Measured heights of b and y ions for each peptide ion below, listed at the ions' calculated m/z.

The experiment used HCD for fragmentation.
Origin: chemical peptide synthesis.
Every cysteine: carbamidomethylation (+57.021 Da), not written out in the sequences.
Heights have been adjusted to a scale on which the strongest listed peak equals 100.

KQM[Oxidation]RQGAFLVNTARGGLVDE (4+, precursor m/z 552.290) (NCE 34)
148.06 (rel. int. 100) [y1]
257.16 (rel. int. 1) [b2]
263.09 (rel. int. 61) [y2]
344.68 (rel. int. 1) [b5(2+)]
362.16 (rel. int. 1) [y3]
373.19 (rel. int. 1) [b6(2+)]
373.20 (rel. int. 1) [y7(2+)]
408.71 (rel. int. 6) [b7(2+)]
408.71 (rel. int. 6) [y8(2+)]
475.24 (rel. int. 1) [y4]
482.25 (rel. int. 19) [b8(2+)]
516.26 (rel. int. 2) [y10(2+)]
538.79 (rel. int. 30) [b9(2+)]
539.96 (rel. int. 2) [b14(3+)]
577.97 (rel. int. 18) [b16(3+)]
588.32 (rel. int. 13) [b10(2+)]
615.67 (rel. int. 23) [b17(3+)]
622.34 (rel. int. 1) [y12(2+)]
645.34 (rel. int. 9) [b11(2+)]
648.69 (rel. int. 4) [b18(3+)]
687.03 (rel. int. 7) [b19(3+)]
695.87 (rel. int. 2) [b12(2+)]
695.87 (rel. int. 2) [y13(2+)]
731.39 (rel. int. 1) [b13(2+)]
731.39 (rel. int. 1) [y14(2+)]
745.38 (rel. int. 2) [b6]
745.38 (rel. int. 2) [y7]
816.41 (rel. int. 2) [b7]
816.42 (rel. int. 2) [y8]
866.46 (rel. int. 12) [b16(2+)]
917.47 (rel. int. 1) [y9]
923.00 (rel. int. 19) [b17(2+)]
963.48 (rel. int. 2) [b8]
1076.57 (rel. int. 1) [b9]

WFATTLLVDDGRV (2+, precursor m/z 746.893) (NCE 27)
331.21 (rel. int. 18) [y3]
334.15 (rel. int. 58) [b2]
405.19 (rel. int. 29) [b3]
446.24 (rel. int. 15) [y4]
506.24 (rel. int. 8) [b4]
561.26 (rel. int. 38) [y5]
607.29 (rel. int. 3) [b5]
660.33 (rel. int. 60) [y6]
688.35 (rel. int. 2) [b12(2+)]
720.37 (rel. int. 11) [b6]
773.42 (rel. int. 75) [y7]
833.46 (rel. int. 5) [b7]
886.50 (rel. int. 42) [y8]
932.52 (rel. int. 2) [b8]
987.55 (rel. int. 41) [y9]
1088.59 (rel. int. 50) [y10]
1159.63 (rel. int. 100) [y11]
1306.70 (rel. int. 16) [y12]

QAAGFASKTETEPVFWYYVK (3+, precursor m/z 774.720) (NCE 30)
136.07 (rel. int. 19) [immonium Y]
147.11 (rel. int. 22) [y1]
200.10 (rel. int. 34) [b2]
246.18 (rel. int. 23) [y2]
271.14 (rel. int. 16) [b3]
409.24 (rel. int. 23) [y3]
551.29 (rel. int. 29) [y8(2+)]
572.31 (rel. int. 33) [y4]
659.82 (rel. int. 2) [b13(2+)]
666.34 (rel. int. 2) [y10(2+)]
758.39 (rel. int. 36) [y5]
888.95 (rel. int. 3) [y14(2+)]
905.46 (rel. int. 70) [y6]
924.46 (rel. int. 9) [y15(2+)]
991.48 (rel. int. 4) [b10]
1004.52 (rel. int. 18) [y7]
1026.51 (rel. int. 9) [y17(2+)]
1062.03 (rel. int. 18) [y18(2+)]
1097.55 (rel. int. 7) [y19(2+)]
1101.58 (rel. int. 100) [y8]
1221.57 (rel. int. 2) [b12]
1230.62 (rel. int. 11) [y9]
1331.67 (rel. int. 16) [y10]
1460.71 (rel. int. 4) [y11]
1561.76 (rel. int. 8) [y12]

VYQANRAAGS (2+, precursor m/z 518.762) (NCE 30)
106.05 (rel. int. 6) [y1]
163.07 (rel. int. 14) [y2]
234.11 (rel. int. 3) [y3]
263.14 (rel. int. 34) [b2]
305.15 (rel. int. 1) [y4]
366.69 (rel. int. 4) [b6(2+)]
387.70 (rel. int. 12) [y8(2+)]
391.20 (rel. int. 13) [b3]
402.21 (rel. int. 5) [b7(2+)]
437.73 (rel. int. 2) [b8(2+)]
461.25 (rel. int. 4) [y5]
462.23 (rel. int. 3) [b4]
466.24 (rel. int. 1) [b9(2+)]
469.23 (rel. int. 16) [y9(2+)]
575.29 (rel. int. 22) [y6]
646.33 (rel. int. 78) [y7]
732.38 (rel. int. 3) [b6]
774.39 (rel. int. 100) [y8]
803.42 (rel. int. 5) [b7]
874.45 (rel. int. 8) [b8]
931.47 (rel. int. 2) [b9]
937.45 (rel. int. 14) [y9]

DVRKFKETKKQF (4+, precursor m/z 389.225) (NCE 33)
166.09 (rel. int. 70) [y1]
186.11 (rel. int. 1) [b3(2+)]
215.10 (rel. int. 5) [b2]
250.15 (rel. int. 1) [b4(2+)]
275.67 (rel. int. 3) [y4(2+)]
294.14 (rel. int. 7) [y2]
301.84 (rel. int. 2) [b7(3+)]
323.69 (rel. int. 11) [b5(2+)]
326.19 (rel. int. 58) [y5(2+)]
335.52 (rel. int. 1) [b8(3+)]
352.53 (rel. int. 6) [y8(3+)]
371.20 (rel. int. 10) [b3]
378.22 (rel. int. 100) [b9(3+)]
387.73 (rel. int. 37) [b6(2+)]
420.92 (rel. int. 28) [b10(3+)]
422.24 (rel. int. 23) [y3]
447.27 (rel. int. 26) [y10(3+)]
452.26 (rel. int. 47) [b7(2+)]
454.76 (rel. int. 20) [y7(2+)]
463.61 (rel. int. 37) [b11(3+)]
480.29 (rel. int. 13) [y11(3+)]
499.30 (rel. int. 20) [b4]
502.78 (rel. int. 11) [b8(2+)]
528.30 (rel. int. 7) [y8(2+)]
550.33 (rel. int. 7) [y4]
566.83 (rel. int. 18) [b9(2+)]
592.35 (rel. int. 2) [y9(2+)]
630.87 (rel. int. 13) [b10(2+)]
646.37 (rel. int. 8) [b5]
651.38 (rel. int. 4) [y5]
774.46 (rel. int. 4) [b6]
780.43 (rel. int. 4) [y6]
903.50 (rel. int. 2) [b7]
1004.55 (rel. int. 1) [b8]
1132.65 (rel. int. 1) [b9]

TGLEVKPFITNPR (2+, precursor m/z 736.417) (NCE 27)
159.08 (rel. int. 2) [b2]
175.12 (rel. int. 1) [y1]
272.16 (rel. int. 9) [b3]
374.21 (rel. int. 1) [y6(2+)]
386.21 (rel. int. 2) [y3]
401.20 (rel. int. 31) [b4]
422.74 (rel. int. 2) [y7(2+)]
486.78 (rel. int. 8) [y8(2+)]
487.26 (rel. int. 4) [y4]
500.27 (rel. int. 23) [b5]
536.32 (rel. int. 5) [y9(2+)]
600.35 (rel. int. 2) [y5]
600.83 (rel. int. 6) [b11(2+)]
600.84 (rel. int. 6) [y10(2+)]
628.37 (rel. int. 5) [b6]
657.38 (rel. int. 5) [y11(2+)]
685.89 (rel. int. 3) [y12(2+)]
725.42 (rel. int. 1) [b7]
747.41 (rel. int. 3) [y6]
844.47 (rel. int. 100) [y7]
972.56 (rel. int. 25) [y8]
1071.63 (rel. int. 9) [y9]
1086.62 (rel. int. 1) [b10]
1200.66 (rel. int. 5) [b11]
1200.67 (rel. int. 5) [y10]
1297.72 (rel. int. 1) [b12]

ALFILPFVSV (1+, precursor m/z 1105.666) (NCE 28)
185.13 (rel. int. 6) [b2]
304.19 (rel. int. 8) [y3]
332.20 (rel. int. 63) [b3]
445.28 (rel. int. 89) [b4]
548.31 (rel. int. 100) [y5]
558.36 (rel. int. 21) [b5]
655.42 (rel. int. 6) [b6]
661.39 (rel. int. 20) [y6]
774.48 (rel. int. 4) [y7]
802.49 (rel. int. 4) [b7]
901.55 (rel. int. 11) [b8]

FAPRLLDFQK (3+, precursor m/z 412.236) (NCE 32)
147.11 (rel. int. 54) [y1]
219.11 (rel. int. 31) [b2]
236.64 (rel. int. 1) [b4(2+)]
275.17 (rel. int. 11) [y2]
407.23 (rel. int. 1) [b7(2+)]
422.24 (rel. int. 31) [y3]
460.27 (rel. int. 4) [y7(2+)]
472.27 (rel. int. 15) [b4]
508.80 (rel. int. 100) [y8(2+)]
537.27 (rel. int. 12) [y4]
544.32 (rel. int. 34) [y9(2+)]
585.35 (rel. int. 2) [b5]
650.35 (rel. int. 4) [y5]
698.43 (rel. int. 2) [b6]
763.43 (rel. int. 5) [y6]
813.46 (rel. int. 22) [b7]
960.53 (rel. int. 1) [b8]

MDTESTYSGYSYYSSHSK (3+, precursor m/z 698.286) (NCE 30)
147.11 (rel. int. 12) [y1]
234.14 (rel. int. 16) [y2]
247.07 (rel. int. 76) [b2]
348.12 (rel. int. 26) [b3]
354.67 (rel. int. 5) [y6(2+)]
371.20 (rel. int. 12) [y3]
436.20 (rel. int. 4) [y7(2+)]
458.24 (rel. int. 19) [y4]
477.16 (rel. int. 5) [b4]
479.72 (rel. int. 17) [y8(2+)]
545.27 (rel. int. 58) [y5]
561.25 (rel. int. 6) [y9(2+)]
589.76 (rel. int. 13) [y10(2+)]
633.28 (rel. int. 22) [y11(2+)]
665.24 (rel. int. 5) [b6]
708.33 (rel. int. 79) [y6]
714.81 (rel. int. 29) [y12(2+)]
765.33 (rel. int. 18) [y13(2+)]
808.85 (rel. int. 43) [y14(2+)]
871.39 (rel. int. 62) [y7]
873.37 (rel. int. 6) [y15(2+)]
923.89 (rel. int. 23) [y16(2+)]
958.43 (rel. int. 100) [y8]
981.41 (rel. int. 20) [y17(2+)]
1178.51 (rel. int. 46) [y10]
1265.54 (rel. int. 67) [y11]
1428.61 (rel. int. 19) [y12]